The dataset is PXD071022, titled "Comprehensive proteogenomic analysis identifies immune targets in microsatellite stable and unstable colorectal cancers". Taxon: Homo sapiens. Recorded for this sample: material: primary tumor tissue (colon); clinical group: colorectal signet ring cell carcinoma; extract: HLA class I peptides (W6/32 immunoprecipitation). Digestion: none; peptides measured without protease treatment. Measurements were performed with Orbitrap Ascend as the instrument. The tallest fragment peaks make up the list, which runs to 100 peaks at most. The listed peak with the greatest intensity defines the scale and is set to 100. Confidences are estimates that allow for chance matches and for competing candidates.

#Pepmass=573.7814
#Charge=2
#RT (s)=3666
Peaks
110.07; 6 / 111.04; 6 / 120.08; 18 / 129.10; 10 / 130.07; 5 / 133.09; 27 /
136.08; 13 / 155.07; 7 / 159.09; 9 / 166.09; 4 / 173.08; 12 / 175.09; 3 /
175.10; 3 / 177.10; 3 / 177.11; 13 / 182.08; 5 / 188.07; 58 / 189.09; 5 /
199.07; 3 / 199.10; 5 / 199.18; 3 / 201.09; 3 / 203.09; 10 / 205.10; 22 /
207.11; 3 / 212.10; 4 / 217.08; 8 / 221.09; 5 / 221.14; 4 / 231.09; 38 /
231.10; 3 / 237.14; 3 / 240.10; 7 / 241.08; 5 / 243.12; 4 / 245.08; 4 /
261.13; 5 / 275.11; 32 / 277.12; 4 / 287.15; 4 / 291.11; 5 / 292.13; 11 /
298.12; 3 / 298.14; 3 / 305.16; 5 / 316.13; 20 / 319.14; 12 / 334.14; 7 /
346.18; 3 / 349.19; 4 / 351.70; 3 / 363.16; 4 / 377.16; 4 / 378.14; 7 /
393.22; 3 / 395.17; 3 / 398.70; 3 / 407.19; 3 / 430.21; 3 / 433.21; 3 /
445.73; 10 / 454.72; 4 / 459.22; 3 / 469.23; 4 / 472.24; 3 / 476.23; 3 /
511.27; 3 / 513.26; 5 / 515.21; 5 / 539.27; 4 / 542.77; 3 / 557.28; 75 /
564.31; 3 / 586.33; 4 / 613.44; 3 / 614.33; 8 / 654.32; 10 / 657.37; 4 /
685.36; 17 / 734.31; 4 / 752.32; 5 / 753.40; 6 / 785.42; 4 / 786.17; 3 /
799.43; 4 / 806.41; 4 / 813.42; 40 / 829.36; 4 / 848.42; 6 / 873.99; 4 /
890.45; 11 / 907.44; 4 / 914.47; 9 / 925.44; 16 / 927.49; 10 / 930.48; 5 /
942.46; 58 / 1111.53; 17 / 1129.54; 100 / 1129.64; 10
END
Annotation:
mz,ion
205.10,y1
334.14,y2
930.48,y8
217.08,b2
430.21,b4
614.33,b6
685.36,b7
813.42,b8
942.46,b9
316.13,y2-18
199.07,b2-18
398.70,b8-17^2
925.44,b9-17
189.09,a2
586.33,a6
657.37,a7
785.42,a8
914.47,a9
159.09,Imm-W
Rank 1: SEGRALAQEW
Confidence in the match: very high
Modified residues: none; Elemental formula: C49H75N15O17; Calculated mass: 1145.5465 Da; Precursor error: +1.5 ppm; Protein's organism: Homo sapiens; Order not shown by the fragments: S1-E2, G3-R4, A5-L6